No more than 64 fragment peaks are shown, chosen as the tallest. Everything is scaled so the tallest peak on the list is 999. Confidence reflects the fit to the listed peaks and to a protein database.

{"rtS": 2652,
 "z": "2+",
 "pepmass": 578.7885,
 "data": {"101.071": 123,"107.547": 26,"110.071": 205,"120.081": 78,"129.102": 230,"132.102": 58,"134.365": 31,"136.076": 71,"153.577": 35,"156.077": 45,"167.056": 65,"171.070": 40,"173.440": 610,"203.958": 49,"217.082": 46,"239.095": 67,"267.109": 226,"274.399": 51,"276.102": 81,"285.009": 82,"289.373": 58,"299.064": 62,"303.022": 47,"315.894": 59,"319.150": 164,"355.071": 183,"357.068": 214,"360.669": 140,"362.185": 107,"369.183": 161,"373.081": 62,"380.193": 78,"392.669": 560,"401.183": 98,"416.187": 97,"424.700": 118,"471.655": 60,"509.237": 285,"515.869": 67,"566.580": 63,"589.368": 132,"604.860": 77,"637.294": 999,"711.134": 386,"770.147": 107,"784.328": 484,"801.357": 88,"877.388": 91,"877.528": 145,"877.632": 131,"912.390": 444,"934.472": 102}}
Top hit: HELEQM[Oxidation]QLI, near certain, 99%
PTMs: oxidation on M6
Mass error: +2.6 ppm
Explained intensity: 47%
Backbone bonds with an ion: 7 of 8
Neutral mass: 1155.562 Da
Order taken from the database: H1-E2
Annotation: 132.102 y1+; 267.109 b2+; 380.193 b3+; 509.237 b4+; 637.294 b5+; 319.150 b5++; 784.328 b6+; 392.669 b6++; 912.390 b7+; 362.185 b3-H2O+; 276.102 int(QM[Oxidation]); 101.071 Q immonium; 110.071 H immonium

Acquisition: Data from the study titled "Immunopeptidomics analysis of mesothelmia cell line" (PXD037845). Organism(s): Homo sapiens. Enzyme field: none; sample not digested. What were the spectra measured on? Orbitrap Fusion.